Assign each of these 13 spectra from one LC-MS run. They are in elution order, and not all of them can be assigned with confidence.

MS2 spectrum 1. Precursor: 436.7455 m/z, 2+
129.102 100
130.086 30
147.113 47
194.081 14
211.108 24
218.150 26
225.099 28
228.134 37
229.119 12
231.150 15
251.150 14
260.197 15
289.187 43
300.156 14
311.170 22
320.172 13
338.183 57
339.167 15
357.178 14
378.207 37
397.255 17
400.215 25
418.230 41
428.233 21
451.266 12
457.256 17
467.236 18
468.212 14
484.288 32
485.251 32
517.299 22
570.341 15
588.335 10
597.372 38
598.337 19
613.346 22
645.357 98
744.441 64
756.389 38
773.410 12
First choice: VQGAVEAAK
Confidence: almost certain
Precursor error: +0.1 ppm
Cleavages seen: 8 of 8
Source protein: Carboxypeptidase Q (Cpq, Q9WVJ3)
Fragment assignments: 129.102 -> y1-H2O; 130.086 -> y1-NH3; 147.113 -> y1; 211.108 -> b2-NH3; 218.150 -> y2; 228.134 -> b2; 229.119 -> internal VE; 289.187 -> y3; 300.156 -> internal AVE; 338.183 -> b4-H2O; 339.167 -> b4-NH3; 357.178 -> internal GAVE; 378.207 -> y8-H2O^2; 418.230 -> y4; 428.233 -> parent-NH3^2; 517.299 -> y5; 588.335 -> y6; 645.357 -> y7; 756.389 -> y8-NH3; 773.410 -> y8
Likely also present: KFISHIK [z=2] - 260.197 -> y2; 397.255 -> y3; 484.288 -> y4; 597.372 -> y5; 613.346 -> b5; 744.441 -> y6

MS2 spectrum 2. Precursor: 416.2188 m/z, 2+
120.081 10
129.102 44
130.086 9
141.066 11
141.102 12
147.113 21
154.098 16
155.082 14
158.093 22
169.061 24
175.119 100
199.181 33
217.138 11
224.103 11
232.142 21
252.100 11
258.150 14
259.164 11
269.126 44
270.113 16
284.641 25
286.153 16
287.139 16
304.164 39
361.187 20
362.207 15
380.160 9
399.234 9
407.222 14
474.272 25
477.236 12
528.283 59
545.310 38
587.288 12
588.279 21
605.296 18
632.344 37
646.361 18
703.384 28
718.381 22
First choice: QASALEGR
Confidence: almost certain
Precursor error: -1.9 ppm
Cleavages seen: 7 of 7
Source protein: Exosome complex exonuclease RRP44 (Dis3, Q9CSH3)
Fragment assignments: 158.093 -> y1-NH3; 175.119 -> y1; 232.142 -> y2; 269.126 -> b3-H2O; 270.113 -> b3-NH3; 287.139 -> b3; 361.187 -> y3; 407.222 -> parent-H2O^2; 474.272 -> y4; 528.283 -> y5-NH3; 545.310 -> y5; 632.344 -> y6; 703.384 -> y7

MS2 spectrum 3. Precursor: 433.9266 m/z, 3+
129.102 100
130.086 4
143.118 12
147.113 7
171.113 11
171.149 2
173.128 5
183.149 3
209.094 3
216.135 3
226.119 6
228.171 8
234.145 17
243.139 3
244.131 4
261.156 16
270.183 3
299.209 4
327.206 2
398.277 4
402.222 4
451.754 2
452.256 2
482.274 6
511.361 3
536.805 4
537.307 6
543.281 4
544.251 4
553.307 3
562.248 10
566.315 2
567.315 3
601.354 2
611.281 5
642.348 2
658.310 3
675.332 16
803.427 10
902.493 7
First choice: VKAVVKLEGDNK
Confidence: almost certain
Precursor error: +1.7 ppm
Cleavages seen: 8 of 11
Source protein: Fatty acid-binding protein, liver (Fabp1, P12710)
Fragment assignments: 129.102 -> y1-H2O; 130.086 -> y1-NH3; 147.113 -> y1; 228.171 -> b2; 244.131 -> y2-NH3; 261.156 -> y2; 270.183 -> internal AVV; 299.209 -> b3; 398.277 -> b4; 402.222 -> y7^2; 451.754 -> y8^2; 452.256 -> y8^2 13C; 536.805 -> y10^2; 562.248 -> y5; 658.310 -> y6-NH3; 675.332 -> y6; 803.427 -> y7; 902.493 -> y8

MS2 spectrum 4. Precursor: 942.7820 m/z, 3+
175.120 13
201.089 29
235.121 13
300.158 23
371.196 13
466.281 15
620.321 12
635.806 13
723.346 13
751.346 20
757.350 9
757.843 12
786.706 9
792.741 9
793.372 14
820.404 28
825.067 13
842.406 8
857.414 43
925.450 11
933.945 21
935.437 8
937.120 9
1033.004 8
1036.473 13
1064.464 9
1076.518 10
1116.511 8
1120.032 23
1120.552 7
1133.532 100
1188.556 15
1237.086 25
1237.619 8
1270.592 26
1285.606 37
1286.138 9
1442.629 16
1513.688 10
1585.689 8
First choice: QQPPHSSSQQHSETQGPEFSRPPPR
Confidence: highly likely
Precursor error: +0.4 ppm
Cleavages seen: 9 of 24
Source protein: Ubiquinone biosynthesis protein COQ9, mitochondrial (Coq9, Q8K1Z0)
Fragment assignments: 175.120 -> y1; 466.281 -> y4; 825.067 -> y22^3; 857.414 -> y23^3; 925.450 -> y16^2; 937.120 -> parent-NH3^3; 1033.004 -> y18^2; 1076.518 -> y19^2; 1120.032 -> y20^2; 1188.556 -> y21^2; 1237.086 -> y22^2; 1285.606 -> y23^2

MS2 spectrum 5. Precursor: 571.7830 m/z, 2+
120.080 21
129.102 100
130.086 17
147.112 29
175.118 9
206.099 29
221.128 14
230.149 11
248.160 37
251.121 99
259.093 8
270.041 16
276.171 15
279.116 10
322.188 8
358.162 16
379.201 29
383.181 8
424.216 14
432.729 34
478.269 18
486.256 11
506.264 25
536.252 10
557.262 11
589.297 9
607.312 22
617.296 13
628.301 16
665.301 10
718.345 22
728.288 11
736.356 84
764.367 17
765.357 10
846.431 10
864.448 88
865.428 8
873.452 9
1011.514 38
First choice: MFKEEVMTK
Confidence: almost certain
Precursor error: +0.3 ppm
Cleavages seen: 8 of 8
Source protein: Hydroxylysine kinase (Hykk, Q5U5V2)
Fragment assignments: 120.080 -> immonium F; 129.102 -> y1-H2O; 130.086 -> y1-NH3; 147.112 -> y1; 230.149 -> y2-H2O; 248.160 -> y2; 251.121 -> a2; 259.093 -> internal EE; 276.171 -> internal FK; 279.116 -> b2; 358.162 -> internal EEV; 379.201 -> y3; 424.216 -> y7-NH3^2; 432.729 -> y7^2; 478.269 -> y4; 486.256 -> internal KEEV; 506.264 -> y8^2; 536.252 -> b4; 589.297 -> y5-H2O; 607.312 -> y5; 665.301 -> b5; 718.345 -> y6-H2O; 736.356 -> y6; 764.367 -> b6; 846.431 -> y7-H2O; 864.448 -> y7; 1011.514 -> y8

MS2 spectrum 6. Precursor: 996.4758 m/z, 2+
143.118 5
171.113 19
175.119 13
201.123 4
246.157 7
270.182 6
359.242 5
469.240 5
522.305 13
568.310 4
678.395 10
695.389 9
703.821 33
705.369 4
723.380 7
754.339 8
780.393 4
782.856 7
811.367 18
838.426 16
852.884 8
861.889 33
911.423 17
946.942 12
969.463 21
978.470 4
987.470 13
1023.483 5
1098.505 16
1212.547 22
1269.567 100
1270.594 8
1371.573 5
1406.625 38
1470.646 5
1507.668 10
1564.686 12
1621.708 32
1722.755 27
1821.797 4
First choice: VAVTGGTHGNEMC[Carbamidomethyl]GVYLAR
Confidence: almost certain
Precursor error: +0.9 ppm
Cleavages seen: 18 of 18
Source protein: N-acyl-aromatic-L-amino acid amidohydrolase (carboxylate-forming) (Acy3, Q91XE4)
Fragment assignments: 143.118 -> a2; 171.113 -> b2; 175.119 -> y1; 201.123 -> internal VT; 246.157 -> y2; 270.182 -> b3; 359.242 -> y3; 522.305 -> y4; 568.310 -> b7-H2O; 678.395 -> y6; 703.821 -> y12^2; 705.369 -> b8-H2O; 723.380 -> b8; 754.339 -> y13^2; 780.393 -> b9; 782.856 -> y14^2; 811.367 -> y15^2; 838.426 -> y7; 852.884 -> y16-H2O^2; 861.889 -> y16^2; 911.423 -> y17^2; 946.942 -> y18^2; 969.463 -> y8; 987.470 -> parent-H2O^2; 1023.483 -> b11; 1098.505 -> y9; 1212.547 -> y10; 1269.567 -> y11; 1371.573 -> b14; 1406.625 -> y12; 1470.646 -> b15; 1507.668 -> y13; 1564.686 -> y14; 1621.708 -> y15; 1722.755 -> y16

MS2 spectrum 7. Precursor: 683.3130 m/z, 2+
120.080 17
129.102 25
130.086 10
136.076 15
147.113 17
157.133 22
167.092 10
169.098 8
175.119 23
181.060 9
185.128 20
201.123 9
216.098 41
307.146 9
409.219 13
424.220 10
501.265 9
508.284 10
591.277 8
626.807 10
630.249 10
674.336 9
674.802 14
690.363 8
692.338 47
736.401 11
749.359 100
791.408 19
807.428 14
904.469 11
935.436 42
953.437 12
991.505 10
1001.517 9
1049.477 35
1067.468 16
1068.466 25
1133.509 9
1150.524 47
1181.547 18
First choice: SQTNWGPGESFR
Confidence: almost certain
Precursor error: +0.4 ppm
Cleavages seen: 7 of 11
Source protein: Lamin-B2 (Lmnb2, P21619)
Fragment assignments: 120.080 -> immonium F; 175.119 -> y1; 216.098 -> b2; 409.219 -> y3; 674.802 -> parent-NH3^2; 692.338 -> y6; 749.359 -> y7; 935.436 -> y8; 1049.477 -> y9; 1133.509 -> y10-NH3; 1150.524 -> y10

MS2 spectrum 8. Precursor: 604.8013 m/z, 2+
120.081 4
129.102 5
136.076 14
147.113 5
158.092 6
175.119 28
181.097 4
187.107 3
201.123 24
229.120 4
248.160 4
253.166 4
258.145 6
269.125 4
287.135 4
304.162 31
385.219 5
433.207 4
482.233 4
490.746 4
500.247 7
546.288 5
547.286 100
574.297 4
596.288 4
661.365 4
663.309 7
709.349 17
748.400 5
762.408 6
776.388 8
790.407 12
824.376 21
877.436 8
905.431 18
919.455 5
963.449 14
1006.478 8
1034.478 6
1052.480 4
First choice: DIRDYLEER
Confidence: almost certain
Precursor error: +3.9 ppm
Cleavages seen: 8 of 8
Source protein: Selenocysteine lyase (Scly, Q9JLI6)
Fragment assignments: 136.076 -> immonium Y; 158.092 -> y1-NH3; 175.119 -> y1; 201.123 -> a2; 229.120 -> b2; 287.135 -> y2-NH3; 304.162 -> y2; 385.219 -> b3; 433.207 -> y3; 482.233 -> b4-H2O; 490.746 -> y7^2; 500.247 -> b4; 546.288 -> y4; 547.286 -> y8^2; 596.288 -> parent-NH3^2; 663.309 -> b5; 709.349 -> y5; 748.400 -> a6; 776.388 -> b6; 824.376 -> y6; 877.436 -> a7; 905.431 -> b7; 963.449 -> y7-NH3; 1006.478 -> a8; 1034.478 -> b8

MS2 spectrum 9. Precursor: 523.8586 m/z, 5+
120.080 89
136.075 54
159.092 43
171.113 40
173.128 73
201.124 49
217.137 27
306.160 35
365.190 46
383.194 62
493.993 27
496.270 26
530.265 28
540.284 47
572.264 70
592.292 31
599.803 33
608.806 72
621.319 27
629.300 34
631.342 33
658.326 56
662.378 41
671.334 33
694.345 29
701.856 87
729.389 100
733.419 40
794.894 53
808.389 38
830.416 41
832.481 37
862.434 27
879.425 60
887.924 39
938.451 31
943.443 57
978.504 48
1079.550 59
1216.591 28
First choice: EALSIEPTDAWSVHTVAHVHEMR
Confidence: almost certain
Precursor error: -1.2 ppm
Cleavages seen: 13 of 22
Source protein: Tetratricopeptide repeat protein 38 (Ttc38, A3KMP2)
Fragment assignments: 159.092 -> immonium W; 171.113 -> internal VA; 173.128 -> internal LS-CO; 201.124 -> internal LS; 306.160 -> y2; 383.194 -> b4-H2O; 496.270 -> b5-H2O; 530.265 -> y13^3; 540.284 -> y9^2; 572.264 -> y4; 592.292 -> y15^3; 599.803 -> y10-H2O^2; 608.806 -> y10^2; 671.334 -> y5; 701.856 -> y12^2; 794.894 -> y13^2; 808.389 -> y6; 830.416 -> y14^2; 879.425 -> y7; 887.924 -> y15^2; 938.451 -> y16^2; 978.504 -> y8; 1079.550 -> y9; 1216.591 -> y10

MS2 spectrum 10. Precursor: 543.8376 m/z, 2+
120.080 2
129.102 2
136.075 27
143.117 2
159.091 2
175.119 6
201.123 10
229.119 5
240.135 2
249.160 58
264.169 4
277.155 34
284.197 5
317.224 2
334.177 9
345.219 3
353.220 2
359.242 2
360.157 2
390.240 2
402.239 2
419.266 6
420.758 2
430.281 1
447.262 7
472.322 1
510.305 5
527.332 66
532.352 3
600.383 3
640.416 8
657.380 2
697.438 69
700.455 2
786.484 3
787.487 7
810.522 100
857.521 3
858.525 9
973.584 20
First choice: IYLGLPAALR
Confidence: more likely than not
Other possibilities: LYLGLPAALR (less likely)
Mass alone cannot separate the I and L versions.
Fragment assignments for the leading candidate: 136.075 -> immonium Y; 175.119 -> y1; 240.135 -> internal PAA; 249.160 -> a2; 264.169 -> y5^2; 277.155 -> b2; 284.197 -> internal LGL; 334.177 -> internal YLG; 353.220 -> internal LPAA; 359.242 -> y3; 390.240 -> b3; 419.266 -> a4; 430.281 -> y4; 447.262 -> b4; 510.305 -> y5-NH3; 527.332 -> y5; 640.416 -> y6; 697.438 -> y7; 810.522 -> y8; 973.584 -> y9

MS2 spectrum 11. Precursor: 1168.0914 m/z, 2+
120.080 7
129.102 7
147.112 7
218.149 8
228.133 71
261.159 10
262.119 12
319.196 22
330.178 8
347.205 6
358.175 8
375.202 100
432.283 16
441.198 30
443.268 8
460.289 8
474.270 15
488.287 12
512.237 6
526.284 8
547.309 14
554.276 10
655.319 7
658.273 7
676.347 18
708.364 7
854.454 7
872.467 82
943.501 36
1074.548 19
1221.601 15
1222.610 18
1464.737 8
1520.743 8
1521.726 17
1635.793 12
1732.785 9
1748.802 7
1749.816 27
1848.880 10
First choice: INFLVNNGGGQFMAPVEDITAK
Confidence: almost certain
Precursor error: +0.2 ppm
Cleavages seen: 15 of 21
Source protein: Peroxisomal trans-2-enoyl-CoA reductase (Pecr, Q99MZ7)
Fragment assignments: 120.080 -> immonium F; 129.102 -> y1-H2O; 147.112 -> y1; 218.149 -> y2; 228.133 -> b2; 261.159 -> internal FL; 262.119 -> internal NF; 319.196 -> y3; 347.205 -> a3; 358.175 -> b3-NH3; 375.202 -> b3; 432.283 -> y4; 441.198 -> internal PVED; 460.289 -> a4; 474.270 -> internal NFLV; 488.287 -> b4; 547.309 -> y5; 554.276 -> internal PVEDI; 676.347 -> y6; 854.454 -> b8-H2O; 872.467 -> b8; 943.501 -> y9; 1074.548 -> y10; 1221.601 -> y11; 1222.610 -> y11 13C; 1520.743 -> y15; 1748.802 -> y17

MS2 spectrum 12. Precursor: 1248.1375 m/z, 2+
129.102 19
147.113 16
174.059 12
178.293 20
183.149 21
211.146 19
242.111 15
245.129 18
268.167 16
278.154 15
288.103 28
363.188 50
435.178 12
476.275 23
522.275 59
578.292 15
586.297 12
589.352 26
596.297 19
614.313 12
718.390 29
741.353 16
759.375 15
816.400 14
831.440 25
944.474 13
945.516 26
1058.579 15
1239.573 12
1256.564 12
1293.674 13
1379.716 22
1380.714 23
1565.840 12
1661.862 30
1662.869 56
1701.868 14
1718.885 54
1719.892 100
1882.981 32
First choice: GTTSGPLYGPGQSSFLNIELISEK
Confidence: highly likely
Precursor error: +0.5 ppm
Cleavages seen: 10 of 23
Source protein: Dihydropyrimidine dehydrogenase [NADP(+)] (Dpyd, Q8CHR6)
Fragment assignments: 129.102 -> y1-H2O; 147.113 -> y1; 242.111 -> b3-H2O; 363.188 -> y3; 476.275 -> y4; 589.352 -> y5; 596.297 -> b7-H2O; 614.313 -> b7; 718.390 -> y6; 759.375 -> b8-H2O; 816.400 -> b9-H2O; 831.440 -> y15^2; 945.516 -> y8; 1379.716 -> y12; 1380.714 -> y12 13C; 1661.862 -> y15; 1662.869 -> y15 13C; 1701.868 -> y16-NH3; 1718.885 -> y16; 1719.892 -> y16 13C

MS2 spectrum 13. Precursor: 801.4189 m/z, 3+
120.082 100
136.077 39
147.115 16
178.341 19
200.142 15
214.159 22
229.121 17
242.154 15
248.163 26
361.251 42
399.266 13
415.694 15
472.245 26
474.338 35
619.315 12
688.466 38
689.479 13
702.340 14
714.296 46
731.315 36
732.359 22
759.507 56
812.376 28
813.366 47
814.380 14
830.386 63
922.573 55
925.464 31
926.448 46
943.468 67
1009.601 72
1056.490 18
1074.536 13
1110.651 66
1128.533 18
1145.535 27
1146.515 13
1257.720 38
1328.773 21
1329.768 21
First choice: QLMDNEVLMAFTSYATIILTK
Confidence: almost certain
Precursor error: +3.1 ppm
Cleavages seen: 15 of 20
Source protein: Microsomal glutathione S-transferase 1 (Mgst1, Q91VS7)
Fragment assignments: 120.082 -> immonium F; 136.077 -> immonium Y; 147.115 -> y1; 214.159 -> a2; 229.121 -> internal EV; 242.154 -> b2; 248.163 -> y2; 361.251 -> y3; 399.266 -> internal ATII; 474.338 -> y4; 688.466 -> y6; 714.296 -> b6-NH3; 731.315 -> b6; 759.507 -> y7; 812.376 -> b7-H2O; 813.366 -> b7-NH3; 830.386 -> b7; 922.573 -> y8; 925.464 -> b8-H2O; 926.448 -> b8-NH3; 943.468 -> b8; 1009.601 -> y9; 1056.490 -> b9-H2O; 1110.651 -> y10; 1128.533 -> b10-NH3; 1145.535 -> b10; 1257.720 -> y11; 1328.773 -> y12; 1329.768 -> y12 13C

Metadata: The analysed material came from Mus musculus. The study asks how amino acids regulate ammonia removal and shows that SIRT4 removes lysine carbamylation from ornithine transcarbamylase (OTC K307) to inactivate it. These two runs are carbamyl-lysine-enriched peptide analyses of mouse liver, used to screen for carbamylated proteins. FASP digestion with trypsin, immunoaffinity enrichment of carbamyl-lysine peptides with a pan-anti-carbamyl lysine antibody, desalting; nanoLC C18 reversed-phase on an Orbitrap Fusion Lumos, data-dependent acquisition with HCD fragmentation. The sample: material: liver; extract: carbamyl-lysine peptide immunoenrichment. Enzyme used for proteolysis: trypsin. The mass spectrometer used was Orbitrap Fusion Lumos, with HCD as the fragmentation method.